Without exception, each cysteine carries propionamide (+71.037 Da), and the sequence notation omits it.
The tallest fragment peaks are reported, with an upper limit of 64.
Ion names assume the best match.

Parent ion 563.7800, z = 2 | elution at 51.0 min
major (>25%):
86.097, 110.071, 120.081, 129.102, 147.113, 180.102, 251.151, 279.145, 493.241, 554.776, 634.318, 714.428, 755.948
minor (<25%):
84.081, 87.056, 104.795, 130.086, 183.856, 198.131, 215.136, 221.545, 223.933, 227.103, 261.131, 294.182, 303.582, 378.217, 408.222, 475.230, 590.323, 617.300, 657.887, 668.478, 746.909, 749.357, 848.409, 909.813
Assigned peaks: imm(K-NH3) = 84.081, imm(L/I) = 86.097, imm(N) = 87.056, imm(H) = 110.071, imm(F) = 120.081, y1-H2O = 129.102, y1-NH3 = 130.086, y1 = 147.113, internal-PE = 227.103, a2 = 251.151, b2-H2O = 261.131, b2 = 279.145, y2 = 294.182, b3 = 378.217, y3 = 408.222, b4-H2O = 475.230, b4 = 493.241, precursor-H2O²⁺ = 554.776, y5-NH3 = 617.300, y5 = 634.318, y6 = 749.357, y7 = 848.409
Possible identities:
1) [Formyl]-LHVDPENFK: 0.90
Elemental formula: C51H75N13O16
Calculated mass: 1125.5455 Da
Share of listed intensity explained: 76%
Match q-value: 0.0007
Source protein: Hemoglobin subunit beta (HBB, P02070)
Location: 95-103
Precursor neutral mass: 1125.545 Da
Order taken from the database: L1-H2, P5-E6

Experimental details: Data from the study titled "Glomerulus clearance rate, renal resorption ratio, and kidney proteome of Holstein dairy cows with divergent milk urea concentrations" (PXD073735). The sample comes from Bos taurus. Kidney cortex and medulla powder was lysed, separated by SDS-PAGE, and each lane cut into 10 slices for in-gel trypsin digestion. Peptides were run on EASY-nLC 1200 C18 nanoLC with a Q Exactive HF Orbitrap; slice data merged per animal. Experimental condition: strain: German Holstein; material: kidney cortex and medulla; medium: total mixed ration, 15% crude protein. Protease used: trypsin. The mass spectrometer used for acquisition was Q Exactive HF.